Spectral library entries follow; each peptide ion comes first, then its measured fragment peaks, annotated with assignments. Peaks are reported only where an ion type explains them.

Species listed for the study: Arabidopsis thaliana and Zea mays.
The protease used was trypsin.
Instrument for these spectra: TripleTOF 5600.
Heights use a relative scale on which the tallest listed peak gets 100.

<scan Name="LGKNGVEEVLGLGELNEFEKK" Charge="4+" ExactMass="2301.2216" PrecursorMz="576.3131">
<mass_to_charge>275.214 299.210 414.224 547.299 551.316 552.305 698.387 794.423 827.425 828.414 890.458 907.485 926.479 1093.555 1206.638 1263.678 1376.723 1475.849</mass_to_charge>
<ab>26 26 38 26 32 22 47 31 53 15 16 16 31 90 26 100 10 16</ab>
<ion>"y2" "b3" "b8^2" "y9^2" "y4" "b6-NH3" "b7" "y6" "b8" "b8 isotope" "y7-NH3" "y7" "b9" "y9" "y10" "y11" "y12" "y13"</ion>
</scan>
Estimated confidence: confident, 99%